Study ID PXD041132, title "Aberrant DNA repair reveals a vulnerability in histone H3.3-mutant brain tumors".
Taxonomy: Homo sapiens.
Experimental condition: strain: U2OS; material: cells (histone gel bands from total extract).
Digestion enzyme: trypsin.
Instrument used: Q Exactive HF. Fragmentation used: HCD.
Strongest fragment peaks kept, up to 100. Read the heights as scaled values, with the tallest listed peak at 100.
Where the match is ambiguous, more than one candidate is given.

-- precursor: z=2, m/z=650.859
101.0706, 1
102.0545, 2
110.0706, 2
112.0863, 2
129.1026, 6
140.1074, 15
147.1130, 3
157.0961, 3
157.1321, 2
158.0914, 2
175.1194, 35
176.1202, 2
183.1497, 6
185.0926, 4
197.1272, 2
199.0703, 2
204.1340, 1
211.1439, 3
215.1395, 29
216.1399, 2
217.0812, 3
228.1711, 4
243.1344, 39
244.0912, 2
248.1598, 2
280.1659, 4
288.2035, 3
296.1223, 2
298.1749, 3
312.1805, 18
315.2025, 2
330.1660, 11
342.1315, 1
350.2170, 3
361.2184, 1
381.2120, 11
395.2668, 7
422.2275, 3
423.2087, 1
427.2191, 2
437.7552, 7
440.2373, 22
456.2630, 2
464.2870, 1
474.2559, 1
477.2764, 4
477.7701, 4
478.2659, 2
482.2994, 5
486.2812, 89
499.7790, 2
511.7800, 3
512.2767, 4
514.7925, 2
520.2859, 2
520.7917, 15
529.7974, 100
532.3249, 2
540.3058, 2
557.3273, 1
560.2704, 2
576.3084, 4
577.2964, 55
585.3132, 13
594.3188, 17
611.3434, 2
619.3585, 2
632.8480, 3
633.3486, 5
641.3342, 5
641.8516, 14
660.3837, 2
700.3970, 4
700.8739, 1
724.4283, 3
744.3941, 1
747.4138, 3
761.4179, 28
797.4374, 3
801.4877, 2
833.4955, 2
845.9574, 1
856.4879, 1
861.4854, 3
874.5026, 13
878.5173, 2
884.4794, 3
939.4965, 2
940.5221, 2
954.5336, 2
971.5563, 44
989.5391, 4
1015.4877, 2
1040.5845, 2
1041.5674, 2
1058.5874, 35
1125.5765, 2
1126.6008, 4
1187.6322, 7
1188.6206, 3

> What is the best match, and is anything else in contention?
  IESPLK[Propionyl]HQHR - high

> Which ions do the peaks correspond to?
101.0706 -> immonium Q, 102.0545 -> immonium E, 110.0706 -> immonium H, 112.0863 -> immonium R-NH3, 157.0961 -> SP-CO internal, 158.0914 -> y1-NH3, 175.1194 -> y1, 183.1497 -> PL-CO internal, 185.0926 -> SP internal, 199.0703 -> ES-H2O internal, 211.1439 -> PL internal, 215.1395 -> a2, 217.0812 -> ES internal, 243.1344 -> b2, 280.1659 -> SPL-H2O internal, 298.1749 -> SPL internal, 312.1805 -> y2, 330.1660 -> b3, 381.2120 -> y5²⁺, 395.2668 -> PLK[Propionyl] internal, 422.2275 -> y3-H2O, 423.2087 -> y3-NH3, 427.2191 -> b4, 437.7552 -> y6²⁺, 440.2373 -> y3, 477.7701 -> y7-NH3²⁺, 482.2994 -> SPLK[Propionyl] internal, 486.2812 -> y7²⁺, 520.7917 -> y8-H2O²⁺, 529.7974 -> y8²⁺, 532.3249 -> PLK[Propionyl]H internal, 540.3058 -> b5, 560.2704 -> y4-NH3, 577.2964 -> y4, 585.3132 -> y9-H2O²⁺, 594.3188 -> y9²⁺, 641.8516 -> parent-H2O²⁺, 660.3837 -> PLK[Propionyl]HQ internal, 724.4283 -> b6, 744.3941 -> y5-NH3, 761.4179 -> y5, 833.4955 -> a7, 861.4854 -> b7, 874.5026 -> y6, 954.5336 -> y7-NH3, 971.5563 -> y7, 989.5391 -> b8, 1040.5845 -> y8-H2O, 1041.5674 -> y8-NH3, 1058.5874 -> y8, 1126.6008 -> b9, 1187.6322 -> y9

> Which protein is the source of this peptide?
mRNA export factor RAE1 (RAE1, P78406), residues 207 to 216.

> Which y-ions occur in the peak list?
y1, y2, y3, y4, y5, y6, y7, y8 and y9.